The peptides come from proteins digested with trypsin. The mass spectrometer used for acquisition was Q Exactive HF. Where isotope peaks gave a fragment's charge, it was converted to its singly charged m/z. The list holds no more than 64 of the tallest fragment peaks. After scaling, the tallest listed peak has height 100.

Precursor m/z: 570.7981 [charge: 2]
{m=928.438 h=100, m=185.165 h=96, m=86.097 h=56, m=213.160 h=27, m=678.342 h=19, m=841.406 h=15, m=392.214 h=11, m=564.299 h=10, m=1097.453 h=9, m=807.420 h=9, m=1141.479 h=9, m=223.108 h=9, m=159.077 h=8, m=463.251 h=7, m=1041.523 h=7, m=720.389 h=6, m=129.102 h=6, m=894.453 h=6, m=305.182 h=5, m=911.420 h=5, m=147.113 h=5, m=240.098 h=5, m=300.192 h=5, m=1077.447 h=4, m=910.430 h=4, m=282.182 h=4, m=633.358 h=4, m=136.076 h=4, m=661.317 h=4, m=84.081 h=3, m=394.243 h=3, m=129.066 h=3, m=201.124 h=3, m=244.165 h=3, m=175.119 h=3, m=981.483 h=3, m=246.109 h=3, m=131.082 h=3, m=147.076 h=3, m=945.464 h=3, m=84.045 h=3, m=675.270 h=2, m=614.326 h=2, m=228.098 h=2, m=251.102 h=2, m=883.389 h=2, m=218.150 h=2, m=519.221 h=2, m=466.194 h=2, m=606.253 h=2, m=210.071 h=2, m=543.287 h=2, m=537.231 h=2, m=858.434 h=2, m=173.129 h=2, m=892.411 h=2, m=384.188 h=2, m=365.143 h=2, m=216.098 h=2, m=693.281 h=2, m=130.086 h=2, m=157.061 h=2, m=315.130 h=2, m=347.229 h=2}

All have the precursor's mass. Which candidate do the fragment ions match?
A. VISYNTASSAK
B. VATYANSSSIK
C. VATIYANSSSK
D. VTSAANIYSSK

A, peptide VISYNTASSAK. The b and y ion matches total 12 for A, 3 for B, 2 for C and 3 for D.

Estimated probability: 0.99
Annotation: 84.081 Imm-K-17, 86.097 Imm-L/I, 129.102 y1-18, 130.086 y1-17, 131.082 internal AS-28, 136.076 Imm-Y, 147.113 y1, 159.077 internal AS, 185.165 a2, 201.124 y2-17, 213.160 b2, 216.098 internal NT, 218.150 y2, 223.108 internal SY-28, 228.098 internal ASS-18, 246.109 internal ASS, 251.102 internal SY, 282.182 b3-18, 300.192 b3, 305.182 y3, 365.143 internal SYN, 392.214 y4, 463.251 b4, 466.194 internal SYNT, 564.299 y6, 661.317 b6-17, 678.342 b6, 841.406 y8, 910.430 y9-18, 911.420 y9-17, 928.438 y9, 1041.523 y10